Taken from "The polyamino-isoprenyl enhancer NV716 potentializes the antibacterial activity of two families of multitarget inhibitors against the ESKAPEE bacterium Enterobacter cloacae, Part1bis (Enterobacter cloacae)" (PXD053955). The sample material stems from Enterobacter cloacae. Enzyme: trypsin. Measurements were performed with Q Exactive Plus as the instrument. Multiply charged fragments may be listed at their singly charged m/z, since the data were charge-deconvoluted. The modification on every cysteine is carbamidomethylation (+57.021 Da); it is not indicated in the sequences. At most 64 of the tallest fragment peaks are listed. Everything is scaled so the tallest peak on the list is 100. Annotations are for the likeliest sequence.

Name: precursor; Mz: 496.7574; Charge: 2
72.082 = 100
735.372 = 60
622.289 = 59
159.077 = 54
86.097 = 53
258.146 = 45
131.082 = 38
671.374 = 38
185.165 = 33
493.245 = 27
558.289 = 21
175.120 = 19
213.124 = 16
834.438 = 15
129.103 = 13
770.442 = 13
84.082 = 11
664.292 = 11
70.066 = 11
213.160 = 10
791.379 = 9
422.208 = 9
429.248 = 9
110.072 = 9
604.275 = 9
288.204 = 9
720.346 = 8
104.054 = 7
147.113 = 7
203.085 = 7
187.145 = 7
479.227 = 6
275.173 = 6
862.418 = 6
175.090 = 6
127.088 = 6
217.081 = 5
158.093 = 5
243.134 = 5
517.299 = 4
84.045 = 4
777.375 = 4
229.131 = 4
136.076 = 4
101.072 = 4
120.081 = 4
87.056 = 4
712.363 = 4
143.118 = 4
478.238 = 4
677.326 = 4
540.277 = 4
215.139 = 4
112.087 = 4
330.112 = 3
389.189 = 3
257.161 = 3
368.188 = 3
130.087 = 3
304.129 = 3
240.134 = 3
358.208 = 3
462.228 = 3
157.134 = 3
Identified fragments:
mz,ion
72.082,imm. V
84.045,imm. E-H2O
84.082,imm. K-NH3
86.097,imm. L/I
101.072,imm. Q
104.054,imm. M
129.103,y_1-H2O
130.087,y_1-NH3
131.082,a_2
147.113,y_1
159.077,b_2
185.165,int VI-CO
213.160,int VI
215.139,int IE-CO
240.134,b_3-H2O
243.134,int IE
257.161,y_2-H2O
258.146,b_3
275.173,y_2
358.208,y_3-CH4SO
368.188,y_6^2
422.208,y_3
429.248,y_4-CH4SO
493.245,y_4
558.289,y_5-CH4SO
604.275,y_5-H2O
622.289,y_5
671.374,y_6-CH4SO
735.372,y_6
770.442,y_7-CH4SO
834.438,y_7
Best match: SAVIEAM[+15.9949]QK
Match probability: 99%
Alternatives: none close
Mods: oxidation on M7
Chemical formula: C41H73N11O15S
Bond coverage: 7 of 8
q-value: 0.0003
Source protein: Pyrroline-5-carboxylate reductase (proC, A0A7H8UK64)
Location: 250-258
Order not shown by the fragments: S1-A2